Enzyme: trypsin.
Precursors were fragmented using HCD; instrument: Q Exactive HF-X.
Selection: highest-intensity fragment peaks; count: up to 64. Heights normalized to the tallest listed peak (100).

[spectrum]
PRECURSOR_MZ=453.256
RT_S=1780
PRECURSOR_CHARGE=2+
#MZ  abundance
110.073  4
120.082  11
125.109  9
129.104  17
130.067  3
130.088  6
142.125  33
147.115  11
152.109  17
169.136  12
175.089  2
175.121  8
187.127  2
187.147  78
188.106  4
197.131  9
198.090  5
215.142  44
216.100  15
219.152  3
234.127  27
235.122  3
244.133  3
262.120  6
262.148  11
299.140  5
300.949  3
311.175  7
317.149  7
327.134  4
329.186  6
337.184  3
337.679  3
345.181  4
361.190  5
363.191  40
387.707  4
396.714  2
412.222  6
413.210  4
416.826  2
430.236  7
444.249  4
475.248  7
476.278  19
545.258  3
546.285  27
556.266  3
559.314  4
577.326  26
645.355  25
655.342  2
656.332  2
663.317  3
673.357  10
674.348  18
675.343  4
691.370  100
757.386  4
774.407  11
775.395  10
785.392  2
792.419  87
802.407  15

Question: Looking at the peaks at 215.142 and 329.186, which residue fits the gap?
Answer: A gap of 114.044 fits asparagine (N), residue mass 114.043.

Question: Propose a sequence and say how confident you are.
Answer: {"LTNTLTDK": "99%"}

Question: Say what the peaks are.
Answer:
y1-H2O: 129.104
y1-NH3: 130.088
y1: 147.115
a2: 187.147
int. TN-CO: 188.106
b2-H2O: 197.131
int. TN-H2O: 198.090
b2: 215.142
int. TN: 216.100
y2-H2O: 244.133
int. TNT-H2O: 299.140
b3-H2O: 311.175
int. TNT: 317.149
b3: 329.186
y6-H2O 2+: 337.184
y6-NH3 2+: 337.679
y3-H2O: 345.181
y3: 363.191
y7-H2O 2+: 387.707
y7 2+: 396.714
b4-H2O: 412.222
b4-NH3: 413.210
b4: 430.236
p-H2O 2+: 444.249
y4: 476.278
y5-H2O: 559.314
y5: 577.326
y6-H2O: 673.357
y6-NH3: 674.348
y6: 691.370
y7-H2O: 774.407
y7-NH3: 775.395
y7: 792.419